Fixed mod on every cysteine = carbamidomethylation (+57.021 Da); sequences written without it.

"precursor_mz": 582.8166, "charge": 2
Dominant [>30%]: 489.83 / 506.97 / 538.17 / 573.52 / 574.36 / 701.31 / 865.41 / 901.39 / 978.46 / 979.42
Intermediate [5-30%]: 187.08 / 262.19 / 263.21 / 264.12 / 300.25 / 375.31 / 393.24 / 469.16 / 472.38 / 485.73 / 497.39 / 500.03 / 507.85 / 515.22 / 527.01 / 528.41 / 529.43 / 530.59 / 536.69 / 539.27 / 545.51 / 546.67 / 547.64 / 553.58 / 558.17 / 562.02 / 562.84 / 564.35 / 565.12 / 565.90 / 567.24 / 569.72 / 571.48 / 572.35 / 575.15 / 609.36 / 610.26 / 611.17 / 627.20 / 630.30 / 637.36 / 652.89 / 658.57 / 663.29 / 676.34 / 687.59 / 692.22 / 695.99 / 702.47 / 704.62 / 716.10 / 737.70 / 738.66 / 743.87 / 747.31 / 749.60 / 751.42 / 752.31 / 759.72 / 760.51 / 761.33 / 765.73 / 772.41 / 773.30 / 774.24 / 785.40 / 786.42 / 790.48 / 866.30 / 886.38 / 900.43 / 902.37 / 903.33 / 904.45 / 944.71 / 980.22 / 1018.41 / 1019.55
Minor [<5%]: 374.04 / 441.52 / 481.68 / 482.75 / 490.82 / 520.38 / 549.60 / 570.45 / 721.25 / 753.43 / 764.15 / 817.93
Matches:
1. SVLNNVYIDK	confident
Chemical formula: C52H85N13O17
Theoretical neutral mass: 1163.6186 Da
Matched intensity: 38%
From protein: AB hydrolase-1 domain-containing protein (KP509_20G060200, A0A8T2SHV1)
Taxon: Ceratopteris richardii
Measured neutral mass: 1163.619 Da
Residues the ladder does not order: S1-V2
Peak assignments: {"187.08": "b2", "262.19": "y2", "300.25": "b3", "375.31": "y3", "489.83": "y8²⁺", "538.17": "y4", "573.52": "prec-H2O²⁺", "609.36": "b6-H2O", "610.26": "b6-NH3", "611.17": "b6-NH3 13C", "637.36": "y5", "751.42": "y6", "752.31": "y6 13C", "772.41": "b7-H2O", "790.48": "b7", "865.41": "y7", "866.30": "y7 13C", "886.38": "b8-NH3", "978.46": "y8", "979.42": "y8 13C", "1018.41": "b9", "1019.55": "b9 13C"}

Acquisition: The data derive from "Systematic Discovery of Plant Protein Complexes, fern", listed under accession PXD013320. Derived from Ceratopteris richardii. Sample details: run type: fraction series; material: frond extract; extract: native extract, size exclusion chromatography. Digestion protease: trypsin. Run on Orbitrap Fusion. Fragment tolerance: 0.5 m/z.